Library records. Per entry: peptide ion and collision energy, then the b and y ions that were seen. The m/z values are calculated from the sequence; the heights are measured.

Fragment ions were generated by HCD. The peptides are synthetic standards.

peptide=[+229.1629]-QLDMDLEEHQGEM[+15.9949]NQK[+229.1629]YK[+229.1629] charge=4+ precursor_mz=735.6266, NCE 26
mz: 358.23, int: 160 = b1
mz: 376.28, int: 170 = y1
mz: 448.80, int: 40 = y3++
mz: 471.31, int: 100 = b2
mz: 512.83, int: 50 = y4++
mz: 539.34, int: 130 = y2
mz: 569.85, int: 90 = y5++
mz: 579.64, int: 60 = y10+++
mz: 586.34, int: 350 = b3
mz: 643.37, int: 40 = y6++
mz: 670.82, int: 100 = b9++
mz: 703.37, int: 30 = y13+++
mz: 707.89, int: 20 = y7++
mz: 717.38, int: 100 = b4
mz: 734.85, int: 100 = b10++
mz: 736.40, int: 1000 = y8++
mz: 763.36, int: 50 = b11++
mz: 785.39, int: 10 = y15+++
mz: 800.43, int: 100 = y9++
mz: 827.88, int: 20 = b12++
mz: 832.41, int: 720 = b5
mz: 868.96, int: 40 = y10++
mz: 896.60, int: 20 = y3
mz: 933.48, int: 20 = y11++
mz: 945.49, int: 210 = b6
mz: 1074.53, int: 300 = b7
mz: 1177.58, int: 10 = y15++
mz: 1203.58, int: 360 = b8
mz: 1282.61, int: 10 = b17++
mz: 1340.64, int: 20 = b9

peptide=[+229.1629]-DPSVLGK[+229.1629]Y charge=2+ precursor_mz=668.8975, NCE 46
mz: 182.08, int: 10 = y1
mz: 345.20, int: 1000 = b1
mz: 442.25, int: 100 = b2
mz: 529.28, int: 400 = b3
mz: 539.34, int: 150 = y2
mz: 596.36, int: 340 = y3
mz: 628.35, int: 260 = b4
mz: 709.44, int: 260 = y4
mz: 741.43, int: 90 = b5
mz: 798.46, int: 50 = b6
mz: 808.51, int: 60 = y5
mz: 895.55, int: 70 = y6
mz: 992.60, int: 200 = y7

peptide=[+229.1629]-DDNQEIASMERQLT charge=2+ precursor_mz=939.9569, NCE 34
mz: 120.07, int: 40 = y1
mz: 233.15, int: 40 = y2
mz: 345.20, int: 470 = b1
mz: 361.21, int: 20 = y3
mz: 460.22, int: 1000 = b2
mz: 517.31, int: 320 = y4
mz: 574.27, int: 210 = b3
mz: 646.35, int: 60 = y5
mz: 702.33, int: 230 = b4
mz: 759.86, int: 390 = b11++
mz: 777.39, int: 60 = y6
mz: 823.89, int: 240 = b12++
mz: 831.37, int: 650 = b5
mz: 864.42, int: 140 = y7
mz: 880.43, int: 270 = b13++
mz: 935.46, int: 220 = y8
mz: 944.45, int: 360 = b6
mz: 1015.49, int: 240 = b7
mz: 1048.55, int: 180 = y9
mz: 1102.52, int: 140 = b8
mz: 1177.59, int: 90 = y10
mz: 1233.56, int: 50 = b9
mz: 1305.65, int: 50 = y11
mz: 1362.60, int: 90 = b10
mz: 1419.69, int: 260 = y12
mz: 1518.71, int: 20 = b11
mz: 1534.72, int: 130 = y13

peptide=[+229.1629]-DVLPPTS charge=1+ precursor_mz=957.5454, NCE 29
mz: 207.10, int: 10 = y2
mz: 304.15, int: 70 = y3
mz: 345.20, int: 180 = b1
mz: 401.20, int: 670 = y4
mz: 444.27, int: 500 = b2
mz: 514.29, int: 10 = y5
mz: 557.35, int: 1000 = b3
mz: 654.40, int: 80 = b4
mz: 852.50, int: 20 = b6

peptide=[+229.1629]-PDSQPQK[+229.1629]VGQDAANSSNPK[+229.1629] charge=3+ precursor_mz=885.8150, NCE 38
mz: 376.28, int: 70 = y1
mz: 442.25, int: 493 = b2
mz: 473.33, int: 1000 = y2
mz: 529.28, int: 169 = b3
mz: 587.37, int: 155 = y3
mz: 620.36, int: 423 = b7++
mz: 657.34, int: 366 = b4
mz: 669.89, int: 225 = b8++
mz: 674.40, int: 113 = y4
mz: 698.40, int: 99 = b9++
mz: 761.44, int: 183 = y5
mz: 762.43, int: 169 = b10++
mz: 819.95, int: 747 = b11++
mz: 855.46, int: 141 = b12++
mz: 875.48, int: 155 = y6
mz: 882.45, int: 70 = b6
mz: 890.98, int: 155 = b13++
mz: 946.52, int: 99 = y7
mz: 948.00, int: 99 = b14++
mz: 1000.05, int: 282 = y15++
mz: 1017.55, int: 239 = y8
mz: 1092.06, int: 155 = b17++
mz: 1107.60, int: 183 = y17++
mz: 1317.66, int: 85 = y11

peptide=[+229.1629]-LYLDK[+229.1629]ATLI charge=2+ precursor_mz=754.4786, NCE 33
mz: 245.19, int: 20 = y2
mz: 343.25, int: 480 = b1
mz: 506.32, int: 230 = b2
mz: 546.35, int: 210 = b5++
mz: 581.87, int: 410 = b6++
mz: 619.40, int: 120 = b3
mz: 632.39, int: 940 = b7++
mz: 688.93, int: 1000 = b8++
mz: 734.43, int: 590 = b4
mz: 774.53, int: 510 = y5
mz: 889.56, int: 150 = y6
mz: 1002.64, int: 130 = y7
mz: 1162.72, int: 20 = b6
mz: 1165.70, int: 280 = y8

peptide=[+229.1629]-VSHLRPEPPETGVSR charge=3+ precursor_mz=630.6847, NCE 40
mz: 175.12, int: 540 = y1
mz: 262.15, int: 70 = y2
mz: 277.17, int: 160 = b3++
mz: 329.24, int: 170 = b1
mz: 333.71, int: 30 = b4++
mz: 361.22, int: 20 = y3
mz: 373.20, int: 70 = y7++
mz: 411.76, int: 210 = b5++
mz: 416.27, int: 160 = b2
mz: 418.24, int: 80 = y4
mz: 421.72, int: 170 = y8++
mz: 460.29, int: 40 = b6++
mz: 519.29, int: 300 = y5
mz: 524.81, int: 430 = b7++
mz: 553.33, int: 390 = b3
mz: 573.34, int: 150 = b8++
mz: 612.82, int: 30 = y11++
mz: 621.86, int: 30 = b9++
mz: 648.33, int: 80 = y6
mz: 666.41, int: 130 = b4
mz: 669.36, int: 40 = y12++
mz: 686.38, int: 190 = b10++
mz: 736.91, int: 60 = b11++
mz: 737.89, int: 50 = y13++
mz: 745.38, int: 260 = y7
mz: 765.42, int: 310 = b12++
mz: 781.41, int: 140 = y14++
mz: 814.95, int: 40 = b13++
mz: 842.44, int: 1000 = y8
mz: 858.47, int: 100 = b14++
mz: 971.48, int: 40 = y9
mz: 1048.61, int: 50 = b7
mz: 1068.53, int: 530 = y10

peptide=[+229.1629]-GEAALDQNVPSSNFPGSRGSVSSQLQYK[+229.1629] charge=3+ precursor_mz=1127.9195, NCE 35
mz: 287.19, int: 111 = b1
mz: 376.28, int: 333 = y1
mz: 416.23, int: 333 = b2
mz: 487.27, int: 278 = b3
mz: 539.34, int: 333 = y2
mz: 558.31, int: 556 = b4
mz: 667.40, int: 167 = y3
mz: 671.39, int: 278 = b5
mz: 780.48, int: 111 = y4
mz: 786.42, int: 1000 = b6
mz: 861.97, int: 222 = y14++
mz: 914.48, int: 222 = b7
mz: 935.50, int: 56 = y15++
mz: 995.57, int: 56 = y6
mz: 1028.52, int: 611 = b8
mz: 1082.60, int: 167 = y7
mz: 1127.59, int: 611 = b9
mz: 1177.62, int: 111 = y20++
mz: 1298.67, int: 278 = y22++
mz: 1301.64, int: 56 = b24++
mz: 1325.73, int: 111 = y10
mz: 1356.18, int: 111 = y23++
mz: 1512.75, int: 56 = b13